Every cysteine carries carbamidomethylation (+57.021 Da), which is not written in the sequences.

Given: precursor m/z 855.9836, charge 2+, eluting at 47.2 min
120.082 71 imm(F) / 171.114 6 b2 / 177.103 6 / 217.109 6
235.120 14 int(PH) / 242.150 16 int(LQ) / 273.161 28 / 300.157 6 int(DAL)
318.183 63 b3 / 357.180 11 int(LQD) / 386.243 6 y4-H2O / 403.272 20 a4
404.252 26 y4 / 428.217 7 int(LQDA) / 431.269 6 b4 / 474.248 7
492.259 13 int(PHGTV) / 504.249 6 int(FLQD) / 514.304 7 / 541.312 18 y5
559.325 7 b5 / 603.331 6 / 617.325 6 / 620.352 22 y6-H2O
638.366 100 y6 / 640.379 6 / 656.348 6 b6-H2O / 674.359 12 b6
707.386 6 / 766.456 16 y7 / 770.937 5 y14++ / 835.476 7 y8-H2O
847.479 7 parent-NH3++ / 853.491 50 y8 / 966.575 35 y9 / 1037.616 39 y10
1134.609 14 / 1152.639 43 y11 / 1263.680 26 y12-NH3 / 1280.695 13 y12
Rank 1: IGFLQDALSKPHGTVK (confidence 99%)
PTMs: none | Chemical formula: C78H127N21O22 | Monoisotopic mass: 1709.9465 Da | Error: +3.6 ppm | Explained intensity: 88% | From protein: Aspartate--tRNA ligase, mitochondrial (DARS2, Q6PI48) | Location: 353-368 | Taxon: Homo sapiens | Observed mass: 1709.953 Da | Order taken from the database: I1-G2, G13-K16

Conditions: organism=Homo sapiens. Ions fragmented via HCD.